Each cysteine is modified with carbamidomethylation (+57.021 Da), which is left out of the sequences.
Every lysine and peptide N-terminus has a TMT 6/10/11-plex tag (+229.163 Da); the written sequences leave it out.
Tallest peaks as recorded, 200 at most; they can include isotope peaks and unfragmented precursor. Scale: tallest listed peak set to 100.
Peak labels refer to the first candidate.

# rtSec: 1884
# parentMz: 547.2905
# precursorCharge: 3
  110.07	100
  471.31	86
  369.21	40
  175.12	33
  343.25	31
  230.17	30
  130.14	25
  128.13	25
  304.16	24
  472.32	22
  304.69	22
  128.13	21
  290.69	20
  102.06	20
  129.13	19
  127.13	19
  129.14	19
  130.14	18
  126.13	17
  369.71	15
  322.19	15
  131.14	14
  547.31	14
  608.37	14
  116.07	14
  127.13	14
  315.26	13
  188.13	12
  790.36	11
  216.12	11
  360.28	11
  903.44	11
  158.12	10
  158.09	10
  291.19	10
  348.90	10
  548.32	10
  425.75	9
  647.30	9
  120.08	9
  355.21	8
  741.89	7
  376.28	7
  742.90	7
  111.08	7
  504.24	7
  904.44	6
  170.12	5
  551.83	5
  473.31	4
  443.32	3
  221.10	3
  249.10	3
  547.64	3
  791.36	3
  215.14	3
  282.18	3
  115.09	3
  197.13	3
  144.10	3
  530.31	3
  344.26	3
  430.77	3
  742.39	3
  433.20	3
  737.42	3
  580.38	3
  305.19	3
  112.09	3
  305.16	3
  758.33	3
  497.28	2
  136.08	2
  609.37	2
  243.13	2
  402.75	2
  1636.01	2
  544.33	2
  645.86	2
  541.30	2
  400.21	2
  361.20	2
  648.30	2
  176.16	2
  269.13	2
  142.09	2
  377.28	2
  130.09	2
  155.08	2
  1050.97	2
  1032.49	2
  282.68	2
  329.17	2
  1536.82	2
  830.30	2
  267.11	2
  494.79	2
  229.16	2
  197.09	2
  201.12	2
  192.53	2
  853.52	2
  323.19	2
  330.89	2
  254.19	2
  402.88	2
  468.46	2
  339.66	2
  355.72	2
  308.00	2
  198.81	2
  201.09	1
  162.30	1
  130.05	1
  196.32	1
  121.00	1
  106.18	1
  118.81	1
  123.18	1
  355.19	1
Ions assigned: immonium E = 102.06, immonium H = 110.07, immonium H iso1 = 111.08, immonium R-NH3 = 112.09, reporter = 126.13, reporter = 127.13, reporter = 127.13, reporter = 128.13, reporter = 128.13, reporter = 129.13, reporter = 129.14, reporter = 130.14, reporter = 130.14, reporter = 131.14, y1-NH3 = 158.09, y1 = 175.12, int. AE = 201.09, int. EL-CO = 215.14, whole tag = 230.17, int. EL = 243.13, int. HE-H2O = 249.10, int. HE = 267.11, y2 = 304.16, b3^2+ = 304.69, y2 iso1 = 305.16, b3^2+ iso1 = 305.19, a1 = 315.26, b1 = 343.25, b1 iso1 = 344.26, b4^2+ = 369.21, b4^2+ iso1 = 369.71, int. LE[+14.0157]E[+14.0157] = 400.21, b5^2+ = 425.75, y3 = 433.20, a2 = 443.32, b2 = 471.31, b2 iso1 = 472.32, b6^2+ = 497.28, y4 = 504.24, a3 = 580.38, b3 = 608.37, b3 iso1 = 609.37, y5 = 647.30, y5 iso1 = 648.30, b4 = 737.42, y6 = 790.36, y6 iso1 = 791.36, y7 = 903.44, y7 iso1 = 904.44, y8 = 1032.49
Best hit: IQHELE[+14.0157]E[+14.0157]AEER - 45% or LQHELE[+14.0157]E[+14.0157]AEER - 45%
Measured neutral mass: 1638.850 Da

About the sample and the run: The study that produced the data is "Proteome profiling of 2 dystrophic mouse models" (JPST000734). Organism(s): Mus musculus. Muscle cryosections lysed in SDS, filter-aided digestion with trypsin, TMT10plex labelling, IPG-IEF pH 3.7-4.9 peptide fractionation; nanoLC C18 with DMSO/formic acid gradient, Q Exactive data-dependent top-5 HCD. Sample conditions: strain: C57BL/6 background; material: tibialis anterior muscle; health: mixed: healthy and Duchenne muscular dystrophy models; time: 80 weeks of age; multiplexed genotypes: wild type, mdx, mdx52 (3 mice each); fraction: IEF fraction 70. The protease here was trypsin. The instrument was Q Exactive, and the fragmentation method was HCD.